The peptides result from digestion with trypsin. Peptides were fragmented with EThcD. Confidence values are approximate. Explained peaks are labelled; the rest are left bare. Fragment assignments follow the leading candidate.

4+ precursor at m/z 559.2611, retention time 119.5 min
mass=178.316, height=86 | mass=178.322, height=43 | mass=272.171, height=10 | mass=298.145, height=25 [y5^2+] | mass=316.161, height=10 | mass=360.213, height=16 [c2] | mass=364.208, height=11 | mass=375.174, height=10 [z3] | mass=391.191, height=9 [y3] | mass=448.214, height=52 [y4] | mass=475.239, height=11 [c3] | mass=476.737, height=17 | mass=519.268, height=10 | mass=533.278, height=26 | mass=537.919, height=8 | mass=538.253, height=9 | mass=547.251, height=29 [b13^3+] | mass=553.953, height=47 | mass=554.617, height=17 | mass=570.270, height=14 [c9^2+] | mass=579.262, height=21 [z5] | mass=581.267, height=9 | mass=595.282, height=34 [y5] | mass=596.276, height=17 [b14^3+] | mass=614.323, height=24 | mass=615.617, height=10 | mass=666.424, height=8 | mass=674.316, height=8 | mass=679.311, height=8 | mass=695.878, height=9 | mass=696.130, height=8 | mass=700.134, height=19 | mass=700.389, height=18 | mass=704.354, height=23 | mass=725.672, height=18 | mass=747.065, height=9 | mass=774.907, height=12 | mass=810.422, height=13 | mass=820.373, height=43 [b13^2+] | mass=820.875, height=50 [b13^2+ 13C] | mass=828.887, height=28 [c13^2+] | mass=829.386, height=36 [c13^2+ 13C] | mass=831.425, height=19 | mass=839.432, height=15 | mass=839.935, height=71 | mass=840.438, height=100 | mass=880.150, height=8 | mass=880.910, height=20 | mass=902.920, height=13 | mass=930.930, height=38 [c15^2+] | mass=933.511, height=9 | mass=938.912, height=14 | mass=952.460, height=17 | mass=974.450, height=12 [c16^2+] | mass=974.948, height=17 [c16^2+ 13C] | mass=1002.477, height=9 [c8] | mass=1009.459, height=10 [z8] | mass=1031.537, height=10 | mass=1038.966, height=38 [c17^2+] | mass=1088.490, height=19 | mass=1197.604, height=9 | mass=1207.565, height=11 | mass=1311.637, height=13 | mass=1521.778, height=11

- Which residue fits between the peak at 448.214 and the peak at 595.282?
  It works out to 147.068, which fits phenylalanine (F) (residue mass 147.068).

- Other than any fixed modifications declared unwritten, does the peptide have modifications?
  Negative.

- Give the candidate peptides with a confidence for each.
  RWDDPAFPHSFPWFGSER [99%]

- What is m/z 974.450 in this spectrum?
  The identity of the m/z 974.450 peak is c16^2+: the first 16 residues (RWDDPAFPHSFPWFGS), charge 2+.